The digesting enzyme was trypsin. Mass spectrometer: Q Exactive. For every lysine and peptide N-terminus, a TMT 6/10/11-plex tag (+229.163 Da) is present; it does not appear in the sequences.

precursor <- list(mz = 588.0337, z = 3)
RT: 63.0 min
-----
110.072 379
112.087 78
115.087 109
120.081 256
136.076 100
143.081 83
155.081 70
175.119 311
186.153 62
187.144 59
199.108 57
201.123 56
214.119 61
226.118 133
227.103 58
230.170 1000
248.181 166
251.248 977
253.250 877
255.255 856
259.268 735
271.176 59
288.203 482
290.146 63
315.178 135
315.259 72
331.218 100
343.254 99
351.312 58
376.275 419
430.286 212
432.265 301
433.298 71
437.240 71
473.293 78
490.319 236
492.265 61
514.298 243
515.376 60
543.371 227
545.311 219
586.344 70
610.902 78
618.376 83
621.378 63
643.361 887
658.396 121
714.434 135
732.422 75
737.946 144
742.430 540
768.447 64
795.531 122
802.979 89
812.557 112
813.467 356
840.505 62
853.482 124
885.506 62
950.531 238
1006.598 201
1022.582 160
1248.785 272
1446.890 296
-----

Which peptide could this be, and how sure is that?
{"LSLIRPPLEPEIR": 0.99}

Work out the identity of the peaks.
230.17 is tag ion; 288.20 is y2; 175.12 is y1; 1248.79 is b9; 514.30 is y4; 950.53 is y8; 543.37 is b3; 545.31 is y9-NH3++; 430.29 is b2; 737.95 is b11++; 853.48 is y7; 795.53 is b5-NH3; 658.40 is y11-NH3++; 812.56 is b5; 343.25 is b1; 112.09 is immonium R-NH3; 315.26 is a1; 437.24 is internal PPLE; 515.38 is a3; 271.18 is y2-NH3

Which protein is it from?
Cupin type-1 domain-containing protein (KIW84_032049, A0A9D4XTC5, Pisum sativum), residues 256 to 268.